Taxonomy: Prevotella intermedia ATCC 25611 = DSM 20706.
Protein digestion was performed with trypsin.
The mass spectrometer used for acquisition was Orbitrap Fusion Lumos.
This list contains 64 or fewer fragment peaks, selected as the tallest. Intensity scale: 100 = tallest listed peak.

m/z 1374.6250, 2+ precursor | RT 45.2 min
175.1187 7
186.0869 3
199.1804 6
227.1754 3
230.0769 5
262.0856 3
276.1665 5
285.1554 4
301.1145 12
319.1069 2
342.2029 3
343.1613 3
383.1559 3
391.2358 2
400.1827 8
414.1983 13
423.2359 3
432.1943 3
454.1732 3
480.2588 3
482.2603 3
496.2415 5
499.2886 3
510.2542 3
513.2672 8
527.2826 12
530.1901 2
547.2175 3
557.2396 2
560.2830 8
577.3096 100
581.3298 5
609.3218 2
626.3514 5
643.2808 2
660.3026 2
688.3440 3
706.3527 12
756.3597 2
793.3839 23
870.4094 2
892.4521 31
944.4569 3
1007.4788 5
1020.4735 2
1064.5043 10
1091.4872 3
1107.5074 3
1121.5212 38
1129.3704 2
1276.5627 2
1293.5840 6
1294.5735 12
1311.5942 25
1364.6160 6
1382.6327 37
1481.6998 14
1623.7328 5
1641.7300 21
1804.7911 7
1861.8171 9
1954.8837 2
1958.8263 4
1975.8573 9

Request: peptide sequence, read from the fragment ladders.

Precursor m/z 1374.6250, charge 2+, neutral mass 2747.235 Da.

For the y series, read from the C-terminus and start from water plus a proton (19.018):
y1 175.1187: +156.1009 = R
y2 276.1665: +101.0478 = T
y3 423.2359: +147.0694 = F
y4 480.2588: +57.0229 = G
y5 577.3096: +97.0508 = P
y6 706.3527: +129.0431 = E
y7 793.3839: +87.0312 = S
y8 892.4521: +99.0682 = V
y9 1007.4788: +115.0267 = D
y10 1064.5043: +57.0255 = G
y11 1121.5212: +57.0169 = G
y12 1311.5942: +190.0730 = W(+3.99)
y13 1382.6327: +71.0385 = A
y14 1481.6998: +99.0671 = V
y15 1641.7300: +160.0302 = C(+57.02)
y16 1804.7911: +163.0611 = Y
y17 1861.8171: +57.0260 = G
y18 1975.8573: +114.0402 = N
The whole peptide (MH+) lies 772.39 above the last y ion, matching an unread stretch

For the b series, read from the N-terminus and start from a proton (1.007):
b2 227.1754: +226.1681 = perhaps L/I + L/I
b3 342.2029: +115.0275 = D
b5 527.2826: +185.0797 = a gap that could be A + N, or G + Q
b6 626.3514: +99.0688 = V
b? 944.4569: +318.1055 = an unread stretch
b? 1107.5074: +163.0505 = Y

The complement of y 1975.8573 lies 147.04 from b 626.3514: M(+15.99)

What the steps support is [226.1681 Da]D[185.0797 Da]VM(+15.99)NGYC(+57.02)VAW(+3.99)GGDVSEPGFTR; they leave the rest open.

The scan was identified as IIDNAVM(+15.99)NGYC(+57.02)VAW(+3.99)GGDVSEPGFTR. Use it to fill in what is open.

II weighs 226.168, for the gap of 226.1681.
NA weighs 185.080, for the gap of 185.0797.
The whole peptide comes to 2747.232 Da, against 2747.235 measured.

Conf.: 90%
Interpreted peaks: y1+ 175.1187, int NA 186.0869, a2+ 199.1804, b2+ 227.1754, int DN 230.0769, int M(+15.99)N 262.0856, y2+ 276.1665, int NAV 285.1554, int DNA 301.1145, int M(+15.99)NG 319.1069, b3+ 342.2029, int IDN 343.1613, int DNAV 400.1827, int IDNA 414.1983, y3+ 423.2359, int NAVM(+15.99) 432.1943, y4+ 480.2588, a5+ 499.2886, b5-NH3+ 510.2542, b5+ 527.2826, y5-NH3+ 560.2830, y5+ 577.3096, b6-NH3+ 609.3218, b6+ 626.3514, y6-H2O+ 688.3440, y6+ 706.3527, b7-NH3+ 756.3597, y7+ 793.3839, b8-NH3+ 870.4094, y8+ 892.4521, b9+ 944.4569, y9+ 1007.4788, y10+ 1064.5043, b10+ 1107.5074, y11+ 1121.5212, y12-H2O+ 1293.5840, y12-NH3+ 1294.5735, y12+ 1311.5942, y13-H2O+ 1364.6160, y13+ 1382.6327, y14+ 1481.6998, y15-H2O+ 1623.7328, y15+ 1641.7300, y16+ 1804.7911, y17+ 1861.8171, y18-NH3+ 1958.8263, y18+ 1975.8573